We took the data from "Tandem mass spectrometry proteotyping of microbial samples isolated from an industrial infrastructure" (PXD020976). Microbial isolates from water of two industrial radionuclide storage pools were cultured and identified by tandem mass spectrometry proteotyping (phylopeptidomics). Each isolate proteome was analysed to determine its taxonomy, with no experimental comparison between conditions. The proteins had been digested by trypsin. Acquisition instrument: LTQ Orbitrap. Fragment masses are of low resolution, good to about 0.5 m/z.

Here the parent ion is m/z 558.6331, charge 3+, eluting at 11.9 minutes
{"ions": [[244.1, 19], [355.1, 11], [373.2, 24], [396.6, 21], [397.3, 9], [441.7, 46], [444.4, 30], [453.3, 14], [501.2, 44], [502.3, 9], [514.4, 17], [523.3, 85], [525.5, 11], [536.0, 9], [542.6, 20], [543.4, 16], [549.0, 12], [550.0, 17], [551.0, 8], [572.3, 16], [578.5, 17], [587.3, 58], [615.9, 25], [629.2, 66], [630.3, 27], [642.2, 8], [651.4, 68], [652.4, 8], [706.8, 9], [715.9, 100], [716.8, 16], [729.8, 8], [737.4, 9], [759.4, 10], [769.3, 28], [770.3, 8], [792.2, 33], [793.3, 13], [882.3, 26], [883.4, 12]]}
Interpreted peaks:
- 244.1: y2
- 373.2: y3
- 501.2: y5
- 572.3: y6
- 629.2: y7
- 792.2: y8
- 396.6: y8^2
- 453.3: y9^2
- 769.3: b8
- 882.3: b9
- 441.7: b9^2
- 523.3: b10^2
- 587.3: b12^2
- 615.9: b13^2
- 651.4: b14^2
- 715.9: b15^2
- 355.1: y3-18
- 578.5: b12-18^2
- 642.2: b14-18^2
- 706.8: b15-18^2
- 444.4: y4 or y9-18^2
- 502.3: y5 M+1
- 630.3: y7 M+1
- 770.3: b8 M+1
- 793.3: y8 M+1
- 883.4: b9 M+1
Candidate: NSGKTPAIIYGAGAEPK (prob. 0.99)
Mods: none
Theoretical neutral mass: 1672.8784 Da
Precursor error: -0.6 ppm
Share of listed intensity explained: 83%
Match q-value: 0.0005
Source protein: Large ribosomal subunit protein bL25 (rplY, B2UER5)
Order not shown by the fragments: N1-I8, P16-K17